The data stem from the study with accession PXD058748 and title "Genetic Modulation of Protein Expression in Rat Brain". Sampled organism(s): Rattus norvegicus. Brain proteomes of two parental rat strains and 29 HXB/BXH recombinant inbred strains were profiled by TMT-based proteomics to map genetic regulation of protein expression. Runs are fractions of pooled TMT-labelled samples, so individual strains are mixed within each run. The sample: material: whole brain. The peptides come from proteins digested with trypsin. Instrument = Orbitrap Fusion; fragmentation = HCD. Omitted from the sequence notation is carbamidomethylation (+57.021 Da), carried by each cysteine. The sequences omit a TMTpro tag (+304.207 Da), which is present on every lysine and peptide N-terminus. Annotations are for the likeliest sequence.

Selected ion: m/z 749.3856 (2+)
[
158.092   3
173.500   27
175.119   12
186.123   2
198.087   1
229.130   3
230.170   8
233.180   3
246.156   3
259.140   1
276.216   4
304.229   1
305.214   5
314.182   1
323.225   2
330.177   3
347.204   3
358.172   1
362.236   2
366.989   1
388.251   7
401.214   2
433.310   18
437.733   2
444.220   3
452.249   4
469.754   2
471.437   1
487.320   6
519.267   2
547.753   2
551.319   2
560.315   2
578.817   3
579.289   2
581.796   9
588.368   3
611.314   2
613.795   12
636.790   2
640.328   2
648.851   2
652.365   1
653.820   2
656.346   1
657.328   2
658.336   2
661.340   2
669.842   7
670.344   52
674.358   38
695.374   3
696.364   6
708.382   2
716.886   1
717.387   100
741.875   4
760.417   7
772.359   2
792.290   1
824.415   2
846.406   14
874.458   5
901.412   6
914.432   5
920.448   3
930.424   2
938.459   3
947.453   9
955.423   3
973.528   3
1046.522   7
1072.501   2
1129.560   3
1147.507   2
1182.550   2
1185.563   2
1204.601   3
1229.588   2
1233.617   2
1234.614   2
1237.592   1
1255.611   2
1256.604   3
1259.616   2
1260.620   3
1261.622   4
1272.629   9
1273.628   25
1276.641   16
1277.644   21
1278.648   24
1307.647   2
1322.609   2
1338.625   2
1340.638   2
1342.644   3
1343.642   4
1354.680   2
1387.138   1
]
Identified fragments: 175.119 = y1+; 246.156 = y2+; 347.204 = y3+; 560.315 = y5+; 674.358 = y6+; 846.406 = y8+; 947.453 = y9+; 1046.522 = y10+; 452.249 = b1+; 551.319 = b2+; 652.365 = b3+; 824.415 = b5+; 938.459 = b6+; 158.092 = y1-NH3+; 229.130 = y2-NH3+; 330.177 = y3-NH3+; 444.220 = y4-NH3+; 656.346 = y6-H2O+; 657.328 = y6-NH3+; 772.359 = y7-NH3+; 930.424 = y9-NH3+; 487.320 = b2-CH4SO+; 588.368 = b3-CH4SO+; 760.417 = b5-CH4SO+; 874.458 = b6-CH4SO+; 920.448 = b6-H2O+; 973.528 = b7-CH4SO+; 1234.614 = b9-H2O+; 717.387 = parent-CH4SO++; 305.214 = cleaved tag
Best hit: M[Oxidation]VTGDNVNTAR [high]
Formula: C54[13C]7H105N17[15N]2O22S | Calculated mass: 1496.7578 Da | Cleavages seen: 8 of 10 | Residues the ladder does not order: G4-D5, V7-N8